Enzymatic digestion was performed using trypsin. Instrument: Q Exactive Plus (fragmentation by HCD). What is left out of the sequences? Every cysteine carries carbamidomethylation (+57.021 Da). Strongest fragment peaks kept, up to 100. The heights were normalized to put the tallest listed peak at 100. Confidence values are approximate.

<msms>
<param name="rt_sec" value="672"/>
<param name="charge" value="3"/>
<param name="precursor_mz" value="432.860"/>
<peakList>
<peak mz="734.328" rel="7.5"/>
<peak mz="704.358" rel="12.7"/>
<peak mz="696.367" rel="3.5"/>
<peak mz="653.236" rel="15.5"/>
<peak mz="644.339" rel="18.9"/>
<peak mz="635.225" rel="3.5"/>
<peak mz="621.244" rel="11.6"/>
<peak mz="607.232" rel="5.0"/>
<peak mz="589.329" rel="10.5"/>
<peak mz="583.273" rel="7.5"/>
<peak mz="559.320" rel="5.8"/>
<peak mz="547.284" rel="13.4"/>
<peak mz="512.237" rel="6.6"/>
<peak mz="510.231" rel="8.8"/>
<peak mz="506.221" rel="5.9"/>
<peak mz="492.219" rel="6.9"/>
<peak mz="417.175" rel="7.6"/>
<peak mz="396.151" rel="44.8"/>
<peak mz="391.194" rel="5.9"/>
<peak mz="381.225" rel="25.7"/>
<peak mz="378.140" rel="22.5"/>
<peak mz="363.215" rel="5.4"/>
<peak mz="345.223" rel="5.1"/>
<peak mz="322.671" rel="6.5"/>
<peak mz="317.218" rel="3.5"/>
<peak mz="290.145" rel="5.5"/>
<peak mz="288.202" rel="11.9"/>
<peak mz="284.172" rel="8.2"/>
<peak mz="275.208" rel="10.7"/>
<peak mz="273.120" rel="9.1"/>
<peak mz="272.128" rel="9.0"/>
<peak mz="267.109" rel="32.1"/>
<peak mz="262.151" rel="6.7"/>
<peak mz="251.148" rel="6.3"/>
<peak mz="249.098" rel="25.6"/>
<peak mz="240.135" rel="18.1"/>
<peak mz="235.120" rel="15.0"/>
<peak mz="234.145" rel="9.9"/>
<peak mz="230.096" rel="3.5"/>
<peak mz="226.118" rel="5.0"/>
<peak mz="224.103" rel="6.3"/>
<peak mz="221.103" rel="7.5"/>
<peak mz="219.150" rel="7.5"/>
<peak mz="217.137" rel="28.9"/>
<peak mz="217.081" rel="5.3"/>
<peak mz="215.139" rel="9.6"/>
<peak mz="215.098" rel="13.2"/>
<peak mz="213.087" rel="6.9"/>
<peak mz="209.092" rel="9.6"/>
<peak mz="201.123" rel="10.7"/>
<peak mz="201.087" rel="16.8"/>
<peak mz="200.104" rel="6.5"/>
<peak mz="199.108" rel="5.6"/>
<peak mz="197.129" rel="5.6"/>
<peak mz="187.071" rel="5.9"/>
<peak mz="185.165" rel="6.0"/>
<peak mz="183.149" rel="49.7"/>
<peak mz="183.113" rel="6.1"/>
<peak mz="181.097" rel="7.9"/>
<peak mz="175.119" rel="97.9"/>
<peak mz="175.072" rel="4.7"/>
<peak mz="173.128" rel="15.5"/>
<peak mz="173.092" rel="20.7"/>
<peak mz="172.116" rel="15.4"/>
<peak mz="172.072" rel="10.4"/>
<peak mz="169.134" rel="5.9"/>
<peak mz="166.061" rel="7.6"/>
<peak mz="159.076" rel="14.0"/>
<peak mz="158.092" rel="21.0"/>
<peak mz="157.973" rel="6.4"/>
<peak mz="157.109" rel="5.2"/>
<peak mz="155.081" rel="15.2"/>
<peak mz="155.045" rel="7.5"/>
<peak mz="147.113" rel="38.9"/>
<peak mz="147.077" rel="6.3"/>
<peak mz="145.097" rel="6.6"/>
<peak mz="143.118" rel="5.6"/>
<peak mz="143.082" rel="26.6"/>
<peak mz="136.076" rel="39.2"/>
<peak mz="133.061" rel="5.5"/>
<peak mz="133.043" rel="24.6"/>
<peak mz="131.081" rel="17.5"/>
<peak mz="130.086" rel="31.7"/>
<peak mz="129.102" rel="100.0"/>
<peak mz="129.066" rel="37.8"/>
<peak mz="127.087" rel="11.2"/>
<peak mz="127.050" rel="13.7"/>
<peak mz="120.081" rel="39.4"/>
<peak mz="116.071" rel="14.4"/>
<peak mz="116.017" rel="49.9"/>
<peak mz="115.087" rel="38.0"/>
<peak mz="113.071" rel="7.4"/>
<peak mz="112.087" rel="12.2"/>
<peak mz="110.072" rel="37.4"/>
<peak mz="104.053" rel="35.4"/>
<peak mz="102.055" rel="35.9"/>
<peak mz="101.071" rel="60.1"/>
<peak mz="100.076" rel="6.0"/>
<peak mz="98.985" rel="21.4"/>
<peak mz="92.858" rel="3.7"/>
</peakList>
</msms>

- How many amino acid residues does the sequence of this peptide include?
  Length: 11 residues.

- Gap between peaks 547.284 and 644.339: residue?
  Difference 97.055, in line with proline (P) (residue mass 97.053).

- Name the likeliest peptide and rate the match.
  EHEPCPIGSDR
Probability correct: 0.99

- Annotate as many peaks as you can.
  {"y1": 175.119, "y2": 290.145, "y5": 547.284, "y6": 644.339, "y6^2": 322.671, "b2": 267.109, "b3": 396.151, "b5": 653.236, "y1-18": 157.109, "y1-17": 158.092, "y2-17": 273.120, "y4-17": 417.175, "y4-17^2": 209.092, "b2-18": 249.098, "b3-18": 378.140, "b5-18": 635.225, "a1": 102.055, "imm. H": 110.072, "imm. R-17": 112.087, "imm. C(cam)": 133.043}

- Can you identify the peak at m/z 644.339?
  The peak at m/z 644.339 belongs to y6, i.e. the last 6 residues (PIGSDR), charge 1+.

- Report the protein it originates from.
  S-methyl-5'-thioadenosine phosphorylase (mtnP, A0A3G8M640, Methylocystis rosea), residues 250 to 260.